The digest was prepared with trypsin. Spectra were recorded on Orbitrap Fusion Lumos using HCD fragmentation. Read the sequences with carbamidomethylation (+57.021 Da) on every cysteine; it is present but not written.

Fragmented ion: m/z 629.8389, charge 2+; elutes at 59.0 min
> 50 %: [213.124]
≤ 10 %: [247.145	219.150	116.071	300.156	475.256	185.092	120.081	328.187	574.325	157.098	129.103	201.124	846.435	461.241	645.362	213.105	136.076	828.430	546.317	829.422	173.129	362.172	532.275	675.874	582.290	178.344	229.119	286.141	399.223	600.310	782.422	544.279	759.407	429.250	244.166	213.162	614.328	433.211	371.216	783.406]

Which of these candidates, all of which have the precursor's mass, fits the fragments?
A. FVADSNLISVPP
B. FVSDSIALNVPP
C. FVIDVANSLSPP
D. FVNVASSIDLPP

FVIDVANSLSPP, option C. b and y ions that find a matching peak: 5 for A, 3 for B, 9 for C and 3 for D.

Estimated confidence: confident
Peak assignments: 116.071 y1 | 120.081 F immonium | 157.098 int SP-CO | 173.129 int SL-CO | 185.092 int SP | 201.124 int SL | 213.124 y2 | 213.162 int VI | 219.150 a2 | 229.119 int ID | 247.145 b2 | 286.141 int DVA | 300.156 y3 | 328.187 int VID | 399.223 int IDVA | 475.256 b4 | 574.325 b5 | 645.362 b6 | 759.407 b7 | 828.430 b8-H2O | 846.435 b8